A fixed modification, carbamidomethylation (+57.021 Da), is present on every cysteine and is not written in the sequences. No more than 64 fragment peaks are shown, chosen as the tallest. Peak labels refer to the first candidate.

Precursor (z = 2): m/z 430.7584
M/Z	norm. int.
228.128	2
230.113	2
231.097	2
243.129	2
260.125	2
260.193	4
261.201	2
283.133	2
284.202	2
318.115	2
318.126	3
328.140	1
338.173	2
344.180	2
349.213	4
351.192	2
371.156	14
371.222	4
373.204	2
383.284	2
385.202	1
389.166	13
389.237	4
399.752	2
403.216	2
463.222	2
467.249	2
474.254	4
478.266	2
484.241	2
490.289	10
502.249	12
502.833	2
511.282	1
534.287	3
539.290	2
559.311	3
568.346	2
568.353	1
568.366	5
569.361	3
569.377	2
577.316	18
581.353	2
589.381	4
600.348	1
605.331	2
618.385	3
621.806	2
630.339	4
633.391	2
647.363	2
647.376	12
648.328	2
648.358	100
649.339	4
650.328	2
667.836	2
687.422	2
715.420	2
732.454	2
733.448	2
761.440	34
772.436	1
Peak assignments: 648.36 y6, 761.44 y7, 577.32 y5, 389.17 internal ASTE, 490.29 y4, 260.19 y2, 371.22 b4, 389.24 y3, 630.34 y6-H2O, 559.31 y5-H2O, 318.13 internal STE, 344.18 internal TEI, 373.20 internal LAST, 231.10 internal TE, 284.20 b3, 260.13 internal AST
Likeliest peptide: VLASTEIK [99%]
Mods: none | Elemental formula: C38H69N9O13 | Precursor error: +0.9 ppm | Explained intensity: 61% | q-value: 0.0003 | Source protein: Uncharacterized protein (NEF87_003055, A0ABY6HTC5) | Protein positions: 25-32 | Neutral mass: 859.502 Da

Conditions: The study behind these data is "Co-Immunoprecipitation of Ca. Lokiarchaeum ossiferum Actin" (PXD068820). The sample was taken from Candidatus Lokiarchaeum ossiferum. The sample: material: formaldehyde-crosslinked cell lysate; treatment: anti-Lokiactin antibody pull-down; extract: immunoprecipitation, on-bead digest. Protease for the digest: trypsin. The experiment used timsTOF HT as its mass spectrometer.